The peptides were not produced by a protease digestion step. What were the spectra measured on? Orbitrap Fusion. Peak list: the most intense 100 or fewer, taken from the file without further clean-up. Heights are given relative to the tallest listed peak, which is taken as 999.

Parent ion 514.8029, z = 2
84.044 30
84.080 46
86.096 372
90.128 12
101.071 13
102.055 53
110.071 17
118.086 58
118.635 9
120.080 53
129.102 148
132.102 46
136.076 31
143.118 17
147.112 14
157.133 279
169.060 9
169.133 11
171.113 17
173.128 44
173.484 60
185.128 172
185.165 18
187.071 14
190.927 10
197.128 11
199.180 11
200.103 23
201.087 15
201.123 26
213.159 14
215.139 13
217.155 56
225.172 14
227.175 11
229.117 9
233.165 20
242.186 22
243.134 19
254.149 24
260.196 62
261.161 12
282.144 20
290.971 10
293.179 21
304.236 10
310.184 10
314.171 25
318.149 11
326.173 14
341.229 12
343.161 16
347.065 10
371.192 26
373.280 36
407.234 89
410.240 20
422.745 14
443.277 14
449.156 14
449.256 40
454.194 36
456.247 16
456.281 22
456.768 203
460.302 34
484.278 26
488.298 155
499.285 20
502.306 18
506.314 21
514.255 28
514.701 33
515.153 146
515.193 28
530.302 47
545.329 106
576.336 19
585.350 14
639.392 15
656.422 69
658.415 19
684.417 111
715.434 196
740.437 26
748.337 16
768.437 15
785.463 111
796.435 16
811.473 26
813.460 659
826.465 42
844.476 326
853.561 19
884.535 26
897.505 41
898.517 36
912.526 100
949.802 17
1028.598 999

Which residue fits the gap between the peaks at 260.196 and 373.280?
Taking the difference yields 113.084, in agreement with leucine or isoleucine (L/I), residue mass 113.084.

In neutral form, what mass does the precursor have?
Evaluating 2 × (m/z − 1.00728) gives 1027.591 Da.

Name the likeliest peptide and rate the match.
ALEGLGDLKL - very high

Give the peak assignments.
y(1) 132.102 | y(2) 260.196 | y(3) 373.280 | y(5) 545.329 | y(6) 658.415 | y(7) 715.434 | y(8) 844.476 | y(8) 2+ 422.745 | b(2) 185.128 | b(3) 314.171 | b(4) 371.192 | b(5) 484.278 | b(9) 897.505 | b(9) 2+ 449.256 | y(2)-H2O 242.186 | y(8)-H2O 826.465 | a(2) 157.133 | a(5) 456.281 | precursor 1028.598 | int. GLGD 343.161 | E-H2O immonium 84.044 | K-NH3 immonium 84.080 | L/I immonium 86.096 | E immonium 102.055
Looks chimeric with: RLAFPVEVV (2+, m/z 515.31): y(1) 118.086 | y(2) 217.155 | b(3) 341.229 | b(4) 488.298 | b(5) 585.350 | b(6) 684.417 | b(7) 813.460 | b(8) 912.526